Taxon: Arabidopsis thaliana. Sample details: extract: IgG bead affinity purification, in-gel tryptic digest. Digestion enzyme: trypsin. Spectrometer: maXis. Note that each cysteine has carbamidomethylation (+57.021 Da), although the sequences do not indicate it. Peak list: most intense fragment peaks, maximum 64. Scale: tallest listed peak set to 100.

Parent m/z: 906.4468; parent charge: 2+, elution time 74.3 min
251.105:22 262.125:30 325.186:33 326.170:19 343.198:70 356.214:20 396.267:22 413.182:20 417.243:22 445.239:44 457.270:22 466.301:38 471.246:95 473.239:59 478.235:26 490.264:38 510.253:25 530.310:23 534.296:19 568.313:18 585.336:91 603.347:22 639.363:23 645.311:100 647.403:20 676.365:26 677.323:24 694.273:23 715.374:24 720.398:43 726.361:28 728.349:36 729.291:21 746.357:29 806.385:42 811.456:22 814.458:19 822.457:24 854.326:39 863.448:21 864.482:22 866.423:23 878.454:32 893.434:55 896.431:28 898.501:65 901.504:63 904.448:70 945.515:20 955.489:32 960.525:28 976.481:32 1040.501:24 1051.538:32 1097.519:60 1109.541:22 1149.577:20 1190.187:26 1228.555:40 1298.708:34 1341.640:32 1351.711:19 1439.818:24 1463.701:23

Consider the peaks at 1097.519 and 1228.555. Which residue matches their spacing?
The two peaks differ by 131.036; this matches methionine (M), residue mass 131.040.

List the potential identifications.
* LIEDLMGFFTPQNMR, secure, 99%

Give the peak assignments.
356.21 b3; 471.25 b4; 645.31 y5; 715.37 b6; 728.35 y6-H2O; 746.36 y6; 893.43 y7; 1040.50 y8; 1097.52 y9; 1149.58 b10-H2O; 1228.56 y10; 1341.64 y11

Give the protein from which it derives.
Nardilysin-like (At1g06900, F4HNU6), residues 486 to 500 (not unique: other genes encoding it, 2).

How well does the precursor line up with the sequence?
That is an error of +2.4 ppm, since the calculated m/z is 906.4446.